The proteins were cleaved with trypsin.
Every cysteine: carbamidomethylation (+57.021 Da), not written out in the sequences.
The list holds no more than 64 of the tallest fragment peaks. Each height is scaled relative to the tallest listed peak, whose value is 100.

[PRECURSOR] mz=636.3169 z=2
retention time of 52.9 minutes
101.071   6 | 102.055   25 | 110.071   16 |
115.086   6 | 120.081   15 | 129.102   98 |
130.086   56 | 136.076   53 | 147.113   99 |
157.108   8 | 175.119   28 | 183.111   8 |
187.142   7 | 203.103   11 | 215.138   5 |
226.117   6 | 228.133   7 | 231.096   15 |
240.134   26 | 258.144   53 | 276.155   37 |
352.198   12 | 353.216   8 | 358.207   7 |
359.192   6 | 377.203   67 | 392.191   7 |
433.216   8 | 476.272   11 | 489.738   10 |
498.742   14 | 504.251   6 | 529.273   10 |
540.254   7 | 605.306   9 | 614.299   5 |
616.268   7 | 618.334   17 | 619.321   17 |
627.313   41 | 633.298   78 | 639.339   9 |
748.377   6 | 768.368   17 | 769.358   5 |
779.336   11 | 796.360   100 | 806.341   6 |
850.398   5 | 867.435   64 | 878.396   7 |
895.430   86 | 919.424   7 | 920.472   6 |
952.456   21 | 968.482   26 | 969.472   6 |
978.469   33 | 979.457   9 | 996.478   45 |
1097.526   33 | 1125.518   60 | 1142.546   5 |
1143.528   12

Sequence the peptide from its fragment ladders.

Converting the precursor at m/z 636.3169 (2+) to neutral mass gives 1270.619 Da.

The y ions, taken from the C-terminus, build up from water plus a proton (19.018):
y1 147.113: +128.095 = K
y2 276.155: +129.042 = E
y3 377.203: +101.048 = T
y4 476.272: +99.069 = V
y5 639.339: +163.067 = Y
MH+ exceeds the last y ion by 632.29, corresponding to a gap that this step does not resolve

b series, reading in from the N-terminus, initial value a proton (1.007):
b? 433.216: +432.209 = a gap that this step does not resolve
b? 504.251: +71.035 = A
b? 633.298: +129.047 = E
b? 796.360: +163.062 = Y
b? 895.430: +99.070 = V
b? 996.478: +101.048 = T
b? 1125.518: +129.040 = E
(MH+ - H2O) less the final b ion: 128.10 = K

Result: [gap 432.209]AEYVTEK, incomplete where a mass is shown.

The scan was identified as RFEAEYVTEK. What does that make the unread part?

432.209 Da is RFE, whose residues add up to 432.212.
Its calculated mass is 1270.619 Da, and the precursor gives 1270.619.

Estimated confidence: 0.99
Fragment assignments:
102.055,imm E
120.081,imm F
129.102,y1-H2O
130.086,y1-NH3
136.076,imm Y
147.113,y1
203.103,int. TE-CO
231.096,int. TE
258.144,y2-H2O
276.155,y2
359.192,y3-H2O
377.203,y3
433.216,b3
476.272,y4
489.738,b8-H2O^2
498.742,b8^2
504.251,b4
605.306,a5
616.268,b5-NH3
627.313,precursor-H2O^2
633.298,b5
639.339,y5
768.368,a6
779.336,b6-NH3
796.360,b6
867.435,a7
878.396,b7-NH3
895.430,b7
968.482,a8
978.469,b8-H2O
979.457,b8-NH3
996.478,b8
1097.526,a9
1125.518,b9